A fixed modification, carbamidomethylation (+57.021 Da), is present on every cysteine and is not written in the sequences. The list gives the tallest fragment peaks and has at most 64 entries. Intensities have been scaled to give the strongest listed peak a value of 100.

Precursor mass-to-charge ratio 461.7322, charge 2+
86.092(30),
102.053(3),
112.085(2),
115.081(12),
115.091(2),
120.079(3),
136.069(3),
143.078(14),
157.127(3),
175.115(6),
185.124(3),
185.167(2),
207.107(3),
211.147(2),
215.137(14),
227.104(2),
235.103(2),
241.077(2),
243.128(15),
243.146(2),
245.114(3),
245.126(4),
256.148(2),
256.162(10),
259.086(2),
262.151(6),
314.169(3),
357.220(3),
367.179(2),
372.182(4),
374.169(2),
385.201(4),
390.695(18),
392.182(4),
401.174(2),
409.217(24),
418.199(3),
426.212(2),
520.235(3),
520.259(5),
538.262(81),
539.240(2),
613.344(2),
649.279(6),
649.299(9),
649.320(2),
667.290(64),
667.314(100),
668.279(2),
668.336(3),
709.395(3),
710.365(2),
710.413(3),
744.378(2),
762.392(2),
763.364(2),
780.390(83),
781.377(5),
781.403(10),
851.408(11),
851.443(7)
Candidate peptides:
1. AALEEFSR	near certain
Calculated monoisotopic mass: 921.4556 Da; Precursor error: -6.2 ppm; Bonds covered: 7 of 7; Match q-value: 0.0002; Protein: SWI/SNF complex subunit SMARCC1 (SMARCC1, Q92922); Precursor neutral mass: 921.450 Da; Stretches of unproven order: none
Peak identities: 667.314 = y(5) | 780.390 = y(6) | 538.262 = y(4) | 409.217 = y(3) | 390.695 = y(6)++ | 143.078 = b(2) | 851.408 = y(7) | 256.162 = b(3) | 649.299 = y(5)-H2O | 262.151 = y(2) | 175.115 = y(1) | 520.259 = y(4)-H2O | 245.126 = y(2)-NH3 | 392.182 = y(3)-NH3 | 385.201 = b(4) | 120.079 = Imm-F | 102.053 = Imm-E | 314.169 = internal ALE | 763.364 = y(6)-NH3 | 426.212 = y(7)++ | 762.392 = y(6)-H2O | 112.085 = Imm-R-NH3

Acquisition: Taxon: Homo sapiens. The sample: strain: induced pluripotent stem cell line 606A1, passage 46; material: cell lysate. Proteins were cut into peptides with trypsin. Mass spectrometer used: TripleTOF 5600.